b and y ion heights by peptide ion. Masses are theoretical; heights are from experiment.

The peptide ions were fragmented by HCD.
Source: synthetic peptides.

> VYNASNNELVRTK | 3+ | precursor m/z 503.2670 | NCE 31
147.113 / 130 [y1]
248.160 / 40 [y2]
263.139 / 160 [b2]
377.182 / 50 [b3]
404.262 / 160 [y3]
430.253 / 40 [y7^2]
448.219 / 10 [b4]
487.275 / 50 [y8^2]
503.330 / 90 [y4]
530.791 / 240 [y9^2]
566.309 / 310 [y10^2]
616.414 / 160 [y5]
623.331 / 1000 [y11^2]
681.344 / 20 [b12^2]
704.863 / 510 [y12^2]
745.457 / 60 [y6]
859.500 / 80 [y7]
973.543 / 70 [y8]
1060.575 / 110 [y9]
1131.612 / 40 [y10]

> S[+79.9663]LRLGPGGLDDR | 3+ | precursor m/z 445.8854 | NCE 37
175.119 / 650 [y1]
259.632 / 40 [y4^2]
290.146 / 800 [y2]
365.180 / 110 [y7^2]
405.173 / 550 [y3]
437.191 / 70 [b3]
518.257 / 100 [y4]
528.283 / 100 [y10^2]
550.275 / 40 [b4]
575.278 / 340 [y5]
607.296 / 160 [b5]
632.300 / 1000 [y6]
729.353 / 60 [y7]
786.374 / 50 [y8]
818.392 / 40 [b8]

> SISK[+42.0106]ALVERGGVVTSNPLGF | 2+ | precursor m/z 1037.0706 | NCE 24
433.245 / 1000 [y4]
529.298 / 30 [b5]
547.287 / 120 [y5]
634.320 / 100 [y6]
642.382 / 50 [b6]
669.891 / 30 [b13^2]
720.414 / 30 [b14^2]
735.367 / 230 [y7]
820.952 / 130 [b16^2]
834.436 / 180 [y8]
869.478 / 270 [b17^2]
893.497 / 30 [y17^2]
926.020 / 150 [b18^2]
937.013 / 40 [y18^2]
954.531 / 130 [b19^2]
1026.594 / 110 [b9]
1047.547 / 30 [y11]
1140.637 / 30 [b11]
1203.648 / 90 [y12]
1239.706 / 370 [b12]
1332.691 / 120 [y13]
1338.774 / 620 [b13]
1431.759 / 90 [y14]
1439.822 / 180 [b14]
1526.854 / 170 [b15]
1544.843 / 40 [y15]
1640.897 / 560 [b16]

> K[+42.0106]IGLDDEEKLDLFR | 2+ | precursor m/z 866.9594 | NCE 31
175.119 / 210 [y1]
284.197 / 430 [b2]
322.187 / 60 [y2]
341.218 / 520 [b3]
435.271 / 480 [y3]
454.302 / 40 [b4]
550.298 / 210 [y4]
569.329 / 110 [b5]
640.312 / 40 [y10^2]
663.382 / 230 [y5]
725.365 / 670 [y12^2]
781.907 / 200 [y13^2]
791.477 / 270 [y6]
920.520 / 160 [y7]
1049.563 / 260 [y8]
1164.589 / 280 [y9]
1279.616 / 460 [y10]
1298.647 / 50 [b11]
1392.701 / 120 [y11]
1449.722 / 1000 [y12]
1562.806 / 40 [y13]

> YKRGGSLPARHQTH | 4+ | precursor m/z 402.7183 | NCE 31
156.077 / 1000 [y1]
257.124 / 130 [y2]
261.625 / 20 [y4^2]
281.658 / 30 [b5^2]
282.816 / 160 [y7^3]
325.174 / 20 [b6^2]
339.675 / 10 [y5^2]
362.877 / 10 [b10^3]
375.194 / 90 [y6^2]
381.716 / 120 [b7^2]
385.183 / 20 [y3]
408.563 / 40 [b11^3]
423.720 / 760 [y7^2]
439.569 / 160 [y12^3]
451.250 / 50 [b12^3]
480.262 / 30 [y8^2]
482.268 / 660 [y13^3]
484.932 / 30 [b13^3]
522.242 / 30 [y4]
523.778 / 20 [y9^2]
543.812 / 70 [b10^2]
562.310 / 70 [b5]
612.341 / 120 [b11^2]
649.342 / 70 [b6]
676.371 / 40 [b12^2]
678.343 / 20 [y5]
749.380 / 20 [y6]
762.426 / 60 [b7]
846.433 / 30 [y7]

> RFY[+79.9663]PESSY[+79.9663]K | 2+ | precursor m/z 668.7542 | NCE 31
147.113 / 780 [y1]
304.177 / 220 [b2]
390.142 / 1000 [y2]
477.174 / 550 [y3]
547.206 / 860 [b3]
564.207 / 560 [y4]
773.302 / 830 [b5]
790.302 / 460 [y6]
860.334 / 270 [b6]
947.366 / 190 [b7]
1033.332 / 110 [y7]
1190.396 / 340 [b8]

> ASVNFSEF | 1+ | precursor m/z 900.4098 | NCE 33
159.076 / 405 [b2]
166.086 / 177 [y1]
258.145 / 279 [b3]
295.129 / 190 [y2]
372.188 / 962 [b4]
382.161 / 291 [y3]
519.256 / 1000 [b5]
529.229 / 152 [y4]
606.288 / 177 [b6]
735.331 / 101 [b7]